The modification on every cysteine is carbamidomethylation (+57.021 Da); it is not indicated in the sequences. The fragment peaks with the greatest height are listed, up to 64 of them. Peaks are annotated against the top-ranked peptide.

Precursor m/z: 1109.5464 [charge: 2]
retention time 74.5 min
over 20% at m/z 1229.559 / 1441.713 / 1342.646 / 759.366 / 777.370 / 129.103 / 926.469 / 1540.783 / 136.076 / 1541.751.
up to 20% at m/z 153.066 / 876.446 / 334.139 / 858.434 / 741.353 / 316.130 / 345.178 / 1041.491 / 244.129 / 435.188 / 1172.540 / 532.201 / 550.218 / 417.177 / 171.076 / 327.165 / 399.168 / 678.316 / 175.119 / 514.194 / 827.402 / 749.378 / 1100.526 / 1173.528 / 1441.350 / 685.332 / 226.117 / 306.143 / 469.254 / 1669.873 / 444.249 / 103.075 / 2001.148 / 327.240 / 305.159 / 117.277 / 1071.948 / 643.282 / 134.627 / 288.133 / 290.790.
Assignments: 175.12 y1, 469.25 y3, 685.33 y5, 827.40 y7, 926.47 y8, 1041.49 y9, 1172.54 y10, 1229.56 y11, 1342.65 y12, 1441.71 y13, 1540.78 y14, 171.08 b2, 334.14 b3, 435.19 b4, 550.22 b5, 678.32 b6, 777.37 b7, 876.45 b8, 305.16 y2-NH3, 153.07 b2-H2O, 316.13 b3-H2O, 417.18 b4-H2O, 532.20 b5-H2O, 759.37 b7-H2O, 858.43 b8-H2O, 306.14 a3, 749.38 a7, 244.13 internal-DK, 327.17 internal-TDK-H2O, 327.24 internal-KVV, 345.18 internal-TDK, 136.08 immonium Y
First choice: (ac)-AGYTDKVVIGMDVAASEFFR
Estimated confidence: 0.90
Mods: acetylation on the N-terminus | Elemental formula: C100H152N24O31S | Calculated mass: 2217.0776 Da | Bonds covered: 15 of 19 | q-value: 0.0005 | Measured neutral mass: 2217.078 Da

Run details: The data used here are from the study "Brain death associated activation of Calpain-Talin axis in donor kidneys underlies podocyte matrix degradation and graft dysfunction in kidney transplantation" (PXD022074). The biological material was derived from Homo sapiens. Conditions of this sample: run type: fraction series; material: kidney cortex biopsy, pooled; fraction: gel slice 14. For digestion, trypsin was used. Measured on Q Exactive HF.